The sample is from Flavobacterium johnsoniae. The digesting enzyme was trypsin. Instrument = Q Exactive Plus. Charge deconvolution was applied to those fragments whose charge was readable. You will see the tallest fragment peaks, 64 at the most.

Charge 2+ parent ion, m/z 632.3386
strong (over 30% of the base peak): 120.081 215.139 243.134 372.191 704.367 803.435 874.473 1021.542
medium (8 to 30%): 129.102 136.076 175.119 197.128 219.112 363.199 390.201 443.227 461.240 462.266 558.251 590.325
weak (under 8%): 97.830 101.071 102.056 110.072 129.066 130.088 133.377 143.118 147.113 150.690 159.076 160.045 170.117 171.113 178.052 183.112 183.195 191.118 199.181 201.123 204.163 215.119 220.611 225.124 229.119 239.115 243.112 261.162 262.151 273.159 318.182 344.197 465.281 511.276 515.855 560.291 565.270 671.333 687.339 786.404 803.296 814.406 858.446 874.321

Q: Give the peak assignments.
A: y_1+ (175.119); y_2+ (262.151); y_3+ (363.199); y_4+ (462.266); y_5+ (590.325); y_6+ (704.367); y_7+ (803.435); y_8+ (874.473); y_9+ (1021.542); y_9++ (511.276); b_2+ (243.134); b_3+ (390.201); b_4+ (461.240); y_6-NH3+ (687.339); y_7-NH3+ (786.404); b_2-H2O+ (225.124); b_3-H2O+ (372.191); b_4-H2O+ (443.227); a_1+ (102.056); a_2+ (215.139); int(AV-CO) (143.118); int(AV) (171.113); int(VT-H2O) (183.112); int(FA-CO) (191.118); int(VT) (201.123); int(FA) (219.112); int(IF) (261.162); int(FAV) (318.182); imm. Q (101.071); imm. F (120.081)

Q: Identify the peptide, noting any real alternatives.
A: EIFAVNQVTSR
Match probability: 99%

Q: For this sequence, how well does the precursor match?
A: m/z (calc) = 632.3382; error = +0.6 ppm.

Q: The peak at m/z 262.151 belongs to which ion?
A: Ion: y_2+. m/z: 262.151. Corresponds to the last 2 residues (SR), charge 1+.

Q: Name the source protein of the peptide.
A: Uncharacterized protein (SAMN05444388_109109, A0A1M5S3I2), residues 322 to 332.